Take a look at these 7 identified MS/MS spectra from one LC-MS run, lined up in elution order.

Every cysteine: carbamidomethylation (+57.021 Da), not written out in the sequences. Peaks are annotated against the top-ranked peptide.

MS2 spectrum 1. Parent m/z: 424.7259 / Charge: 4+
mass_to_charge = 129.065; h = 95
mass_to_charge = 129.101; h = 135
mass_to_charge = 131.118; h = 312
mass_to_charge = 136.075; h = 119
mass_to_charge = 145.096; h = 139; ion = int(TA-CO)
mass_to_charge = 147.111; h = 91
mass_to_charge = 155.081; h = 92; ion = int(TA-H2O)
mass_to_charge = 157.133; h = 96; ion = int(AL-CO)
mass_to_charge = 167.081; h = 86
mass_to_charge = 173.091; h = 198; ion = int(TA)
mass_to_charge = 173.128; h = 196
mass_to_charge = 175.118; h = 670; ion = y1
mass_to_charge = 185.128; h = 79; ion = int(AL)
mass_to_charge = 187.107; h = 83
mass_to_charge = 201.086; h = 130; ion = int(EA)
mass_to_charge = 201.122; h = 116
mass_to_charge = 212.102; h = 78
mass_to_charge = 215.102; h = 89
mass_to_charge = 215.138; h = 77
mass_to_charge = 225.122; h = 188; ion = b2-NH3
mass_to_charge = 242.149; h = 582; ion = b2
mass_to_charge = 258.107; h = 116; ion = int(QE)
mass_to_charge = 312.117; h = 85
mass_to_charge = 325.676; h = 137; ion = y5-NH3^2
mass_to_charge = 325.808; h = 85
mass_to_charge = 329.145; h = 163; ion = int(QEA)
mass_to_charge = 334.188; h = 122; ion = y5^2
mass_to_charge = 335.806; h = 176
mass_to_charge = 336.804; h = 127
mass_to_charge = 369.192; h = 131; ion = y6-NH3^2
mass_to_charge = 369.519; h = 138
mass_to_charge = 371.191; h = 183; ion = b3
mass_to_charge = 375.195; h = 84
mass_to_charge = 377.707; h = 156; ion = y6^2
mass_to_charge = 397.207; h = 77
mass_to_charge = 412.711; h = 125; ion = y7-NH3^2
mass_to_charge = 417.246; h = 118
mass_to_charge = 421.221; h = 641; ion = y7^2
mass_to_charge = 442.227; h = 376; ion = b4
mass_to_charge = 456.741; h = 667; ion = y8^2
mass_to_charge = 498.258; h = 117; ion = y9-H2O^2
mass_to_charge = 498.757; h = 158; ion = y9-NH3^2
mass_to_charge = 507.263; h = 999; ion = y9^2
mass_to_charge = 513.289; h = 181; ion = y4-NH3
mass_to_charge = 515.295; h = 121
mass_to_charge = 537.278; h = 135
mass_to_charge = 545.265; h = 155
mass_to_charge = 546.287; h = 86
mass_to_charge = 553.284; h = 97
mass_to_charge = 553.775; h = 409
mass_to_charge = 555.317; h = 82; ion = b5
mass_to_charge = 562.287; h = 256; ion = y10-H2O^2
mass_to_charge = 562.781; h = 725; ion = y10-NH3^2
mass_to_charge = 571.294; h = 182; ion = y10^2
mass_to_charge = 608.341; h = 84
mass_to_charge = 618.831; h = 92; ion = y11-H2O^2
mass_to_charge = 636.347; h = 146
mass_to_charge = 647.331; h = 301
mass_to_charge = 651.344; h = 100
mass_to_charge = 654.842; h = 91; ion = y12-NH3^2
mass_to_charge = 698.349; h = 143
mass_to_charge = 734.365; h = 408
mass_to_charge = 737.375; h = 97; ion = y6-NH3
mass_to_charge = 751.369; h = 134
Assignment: LQEALQTASSHAQRR, probability 99%
Molecular formula: C69H118N26O24; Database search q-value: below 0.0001; Protein match: Chaperone protein ClpB (clpB, A0A0K2GCG7); Measured neutral mass: 1694.874 Da
Another precursor seems to contribute: ISTELER (2+), giving 201.122 b2 | 417.246 y3 | 546.287 y4 | 647.331 y5 | 734.365 y6

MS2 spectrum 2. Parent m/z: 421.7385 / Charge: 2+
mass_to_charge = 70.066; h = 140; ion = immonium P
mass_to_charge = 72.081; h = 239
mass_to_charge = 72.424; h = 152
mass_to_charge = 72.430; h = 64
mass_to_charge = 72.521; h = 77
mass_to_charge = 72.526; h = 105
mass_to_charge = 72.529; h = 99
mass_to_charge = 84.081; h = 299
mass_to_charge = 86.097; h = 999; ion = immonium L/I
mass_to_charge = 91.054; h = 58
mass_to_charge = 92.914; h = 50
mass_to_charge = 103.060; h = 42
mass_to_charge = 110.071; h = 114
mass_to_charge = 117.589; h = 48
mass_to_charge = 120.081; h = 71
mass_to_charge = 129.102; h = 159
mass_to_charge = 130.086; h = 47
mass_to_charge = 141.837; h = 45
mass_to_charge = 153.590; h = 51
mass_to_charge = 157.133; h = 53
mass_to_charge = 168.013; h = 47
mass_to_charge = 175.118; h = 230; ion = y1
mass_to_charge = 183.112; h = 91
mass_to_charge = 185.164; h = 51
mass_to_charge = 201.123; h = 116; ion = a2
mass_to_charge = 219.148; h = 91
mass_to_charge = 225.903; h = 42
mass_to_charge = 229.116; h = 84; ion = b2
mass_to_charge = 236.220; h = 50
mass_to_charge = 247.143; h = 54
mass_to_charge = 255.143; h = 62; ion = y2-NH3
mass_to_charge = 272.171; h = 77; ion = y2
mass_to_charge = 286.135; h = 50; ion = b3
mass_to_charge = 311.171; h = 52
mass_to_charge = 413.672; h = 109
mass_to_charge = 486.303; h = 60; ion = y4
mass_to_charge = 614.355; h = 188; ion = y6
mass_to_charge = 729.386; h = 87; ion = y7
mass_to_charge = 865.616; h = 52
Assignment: LDGALTPR, probability 99%
Molecular formula: C36H63N11O12; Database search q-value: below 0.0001; Protein match: Putative Transposon Tn7 transposition protein TnsB (NITMOv2_0119, A0A0K2GJK8); Measured neutral mass: 841.462 Da

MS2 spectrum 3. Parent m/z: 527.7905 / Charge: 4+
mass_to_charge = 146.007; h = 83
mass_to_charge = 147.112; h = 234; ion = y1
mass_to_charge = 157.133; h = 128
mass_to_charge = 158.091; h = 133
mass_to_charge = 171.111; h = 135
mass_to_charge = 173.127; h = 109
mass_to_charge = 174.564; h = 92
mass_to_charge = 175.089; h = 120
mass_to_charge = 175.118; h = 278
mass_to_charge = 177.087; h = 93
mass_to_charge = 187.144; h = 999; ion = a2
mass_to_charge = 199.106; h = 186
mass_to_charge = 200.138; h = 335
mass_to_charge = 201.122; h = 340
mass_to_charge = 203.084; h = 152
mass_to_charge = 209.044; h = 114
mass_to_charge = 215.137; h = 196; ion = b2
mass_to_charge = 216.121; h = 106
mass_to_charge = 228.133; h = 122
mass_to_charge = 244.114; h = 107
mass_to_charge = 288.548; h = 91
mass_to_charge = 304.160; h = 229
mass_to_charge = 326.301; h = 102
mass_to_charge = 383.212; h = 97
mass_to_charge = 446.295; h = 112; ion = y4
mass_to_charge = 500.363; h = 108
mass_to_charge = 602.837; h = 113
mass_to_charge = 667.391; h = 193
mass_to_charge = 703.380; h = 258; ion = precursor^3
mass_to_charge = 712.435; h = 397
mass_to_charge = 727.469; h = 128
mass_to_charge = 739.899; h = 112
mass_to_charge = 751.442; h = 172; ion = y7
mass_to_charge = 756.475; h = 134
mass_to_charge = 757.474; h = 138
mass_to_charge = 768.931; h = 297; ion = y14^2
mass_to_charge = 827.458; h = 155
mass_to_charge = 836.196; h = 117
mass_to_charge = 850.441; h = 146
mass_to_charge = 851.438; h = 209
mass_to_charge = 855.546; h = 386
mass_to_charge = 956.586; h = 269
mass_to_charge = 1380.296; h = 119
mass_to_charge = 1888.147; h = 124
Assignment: TLEDLGFTRPVQPAHLSVK, probability 90%
Molecular formula: C95H154N26O28; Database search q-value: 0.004; Protein match: Carbamoyl phosphate synthase large chain (carB, A0A0K2GFT3); Measured neutral mass: 2107.133 Da

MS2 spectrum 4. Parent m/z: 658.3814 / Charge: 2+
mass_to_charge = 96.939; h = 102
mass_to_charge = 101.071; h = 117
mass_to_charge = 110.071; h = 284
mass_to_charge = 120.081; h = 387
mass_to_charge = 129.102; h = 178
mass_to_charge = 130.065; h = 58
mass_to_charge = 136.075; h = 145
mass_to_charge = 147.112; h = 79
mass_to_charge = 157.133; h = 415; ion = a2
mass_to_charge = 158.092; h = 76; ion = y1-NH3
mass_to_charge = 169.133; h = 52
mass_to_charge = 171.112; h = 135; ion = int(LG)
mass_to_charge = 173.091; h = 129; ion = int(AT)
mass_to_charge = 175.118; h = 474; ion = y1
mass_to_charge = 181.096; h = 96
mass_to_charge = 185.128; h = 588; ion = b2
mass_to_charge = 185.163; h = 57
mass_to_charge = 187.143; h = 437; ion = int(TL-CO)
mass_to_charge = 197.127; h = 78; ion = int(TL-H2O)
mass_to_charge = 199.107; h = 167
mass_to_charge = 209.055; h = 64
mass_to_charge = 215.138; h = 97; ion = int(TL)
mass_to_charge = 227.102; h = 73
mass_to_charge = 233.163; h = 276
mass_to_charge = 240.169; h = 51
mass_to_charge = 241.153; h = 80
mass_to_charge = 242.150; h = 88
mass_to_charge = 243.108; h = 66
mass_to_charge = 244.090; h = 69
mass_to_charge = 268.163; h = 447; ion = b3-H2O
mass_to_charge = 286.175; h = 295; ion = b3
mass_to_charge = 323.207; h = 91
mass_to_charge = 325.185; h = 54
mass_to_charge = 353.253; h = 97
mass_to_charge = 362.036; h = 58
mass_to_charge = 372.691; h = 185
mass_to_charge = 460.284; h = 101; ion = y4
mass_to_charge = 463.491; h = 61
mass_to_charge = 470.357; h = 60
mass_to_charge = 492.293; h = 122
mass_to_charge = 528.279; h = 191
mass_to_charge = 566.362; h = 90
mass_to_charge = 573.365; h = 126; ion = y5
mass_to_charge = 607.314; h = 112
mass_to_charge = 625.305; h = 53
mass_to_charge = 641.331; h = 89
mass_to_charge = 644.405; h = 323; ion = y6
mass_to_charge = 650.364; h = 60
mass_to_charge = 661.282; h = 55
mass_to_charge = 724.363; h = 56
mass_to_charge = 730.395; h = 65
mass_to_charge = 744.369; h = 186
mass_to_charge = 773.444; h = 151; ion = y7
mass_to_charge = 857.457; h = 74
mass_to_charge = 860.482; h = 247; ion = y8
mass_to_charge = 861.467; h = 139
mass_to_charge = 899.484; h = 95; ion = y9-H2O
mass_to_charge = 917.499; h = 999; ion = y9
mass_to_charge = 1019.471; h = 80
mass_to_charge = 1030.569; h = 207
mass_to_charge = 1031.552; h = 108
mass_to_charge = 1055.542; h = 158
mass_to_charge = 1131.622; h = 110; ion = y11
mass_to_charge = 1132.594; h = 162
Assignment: LATLGSEAITALR, probability 99%
Molecular formula: C57H102N16O19; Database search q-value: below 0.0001; Protein match: Putative Pytoene desaturase (NITMOv2_1425, A0A0K2GB88); Measured neutral mass: 1314.748 Da

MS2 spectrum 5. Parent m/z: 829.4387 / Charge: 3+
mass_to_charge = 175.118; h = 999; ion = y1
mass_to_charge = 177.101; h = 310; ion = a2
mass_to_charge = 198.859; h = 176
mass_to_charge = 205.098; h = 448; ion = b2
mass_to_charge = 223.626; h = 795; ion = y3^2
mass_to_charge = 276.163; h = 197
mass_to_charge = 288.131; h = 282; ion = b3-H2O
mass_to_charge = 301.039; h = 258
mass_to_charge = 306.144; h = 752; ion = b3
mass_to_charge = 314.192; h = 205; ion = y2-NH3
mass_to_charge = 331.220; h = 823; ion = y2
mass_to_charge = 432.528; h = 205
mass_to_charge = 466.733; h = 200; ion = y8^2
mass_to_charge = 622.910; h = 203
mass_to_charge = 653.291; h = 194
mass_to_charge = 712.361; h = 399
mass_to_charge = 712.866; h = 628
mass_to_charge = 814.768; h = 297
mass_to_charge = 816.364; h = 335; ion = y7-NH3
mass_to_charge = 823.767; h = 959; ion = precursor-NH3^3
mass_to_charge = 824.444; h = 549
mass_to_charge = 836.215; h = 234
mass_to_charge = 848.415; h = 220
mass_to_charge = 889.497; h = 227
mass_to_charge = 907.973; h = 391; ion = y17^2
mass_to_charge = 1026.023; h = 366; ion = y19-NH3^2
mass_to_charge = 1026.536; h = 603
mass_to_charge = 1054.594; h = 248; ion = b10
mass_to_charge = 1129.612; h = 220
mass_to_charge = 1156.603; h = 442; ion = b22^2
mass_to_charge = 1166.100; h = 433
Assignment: GFTLPRPLATVSLSNVGTNDDRR, probability 90%
Molecular formula: C106H176N34O35; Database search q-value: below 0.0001; Protein match: Novel STAND NTPase 5 domain-containing protein (NITMOv2_0746, A0A0K2G995); Measured neutral mass: 2485.294 Da

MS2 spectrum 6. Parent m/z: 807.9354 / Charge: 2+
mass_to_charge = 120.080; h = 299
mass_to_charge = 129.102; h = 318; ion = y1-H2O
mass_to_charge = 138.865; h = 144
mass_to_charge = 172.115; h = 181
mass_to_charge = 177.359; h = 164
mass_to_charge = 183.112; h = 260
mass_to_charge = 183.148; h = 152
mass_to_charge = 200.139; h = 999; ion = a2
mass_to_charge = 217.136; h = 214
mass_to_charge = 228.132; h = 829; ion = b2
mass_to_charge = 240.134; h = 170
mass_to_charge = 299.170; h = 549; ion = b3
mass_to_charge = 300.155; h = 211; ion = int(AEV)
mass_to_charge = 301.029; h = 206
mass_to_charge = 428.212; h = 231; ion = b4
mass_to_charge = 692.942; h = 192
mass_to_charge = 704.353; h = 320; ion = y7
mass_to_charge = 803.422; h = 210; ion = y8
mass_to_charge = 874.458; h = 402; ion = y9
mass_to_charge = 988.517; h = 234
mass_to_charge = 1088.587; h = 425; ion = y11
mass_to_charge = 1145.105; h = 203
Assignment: NIAEVTIAVANGDLSK, probability 90%
Molecular formula: C69H119N19O25; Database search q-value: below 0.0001; Protein match: histidine kinase (NITMOv2_2703, A0A0K2GE31); Measured neutral mass: 1613.856 Da

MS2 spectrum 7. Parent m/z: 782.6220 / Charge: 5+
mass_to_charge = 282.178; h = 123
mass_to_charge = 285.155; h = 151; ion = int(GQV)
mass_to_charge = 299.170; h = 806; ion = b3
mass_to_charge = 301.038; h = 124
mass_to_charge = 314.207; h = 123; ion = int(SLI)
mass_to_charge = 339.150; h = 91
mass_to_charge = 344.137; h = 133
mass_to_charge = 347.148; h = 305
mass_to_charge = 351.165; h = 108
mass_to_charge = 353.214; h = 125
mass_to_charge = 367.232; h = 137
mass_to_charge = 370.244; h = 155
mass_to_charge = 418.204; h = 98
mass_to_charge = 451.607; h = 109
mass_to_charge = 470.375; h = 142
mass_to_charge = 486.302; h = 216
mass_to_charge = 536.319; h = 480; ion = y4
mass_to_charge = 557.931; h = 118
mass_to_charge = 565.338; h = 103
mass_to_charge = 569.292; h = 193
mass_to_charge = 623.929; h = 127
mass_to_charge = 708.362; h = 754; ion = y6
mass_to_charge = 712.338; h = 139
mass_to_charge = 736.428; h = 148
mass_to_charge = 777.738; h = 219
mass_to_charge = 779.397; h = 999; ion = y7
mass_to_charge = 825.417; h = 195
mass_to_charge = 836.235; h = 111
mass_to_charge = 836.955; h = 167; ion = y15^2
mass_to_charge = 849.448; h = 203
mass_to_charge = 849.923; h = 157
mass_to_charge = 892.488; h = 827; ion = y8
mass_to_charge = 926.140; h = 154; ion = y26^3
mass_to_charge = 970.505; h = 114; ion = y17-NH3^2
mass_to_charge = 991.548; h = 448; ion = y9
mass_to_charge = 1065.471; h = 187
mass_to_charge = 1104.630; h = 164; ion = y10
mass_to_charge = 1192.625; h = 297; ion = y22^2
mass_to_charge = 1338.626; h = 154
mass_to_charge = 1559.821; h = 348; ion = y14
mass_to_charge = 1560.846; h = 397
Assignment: IGQVSLIALHTPGHTPGSVSFHLPDDKLVLAGDTLFR, probability 90%
Molecular formula: C178H282N48O51; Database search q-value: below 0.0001; Protein match: Putative Hydrolase, beta-lactamase-like (NITMOv2_3709, A0A0K2GGN3); Measured neutral mass: 3908.074 Da

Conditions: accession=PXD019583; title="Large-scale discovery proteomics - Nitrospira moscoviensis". The analysed material came from Nitrospira moscoviensis. Sample details: run type: fraction series; strain: M-1; genome: NZ_CP011801.1; material: cells; medium: NOB mineral salts medium with nitrite; setting: membrane bioreactor, steady state; extract: soluble protein fraction, high pH reversed-phase fractionated; fraction: high pH fraction 8. Protein digestion was performed with trypsin. The experiment used Q Exactive as its mass spectrometer.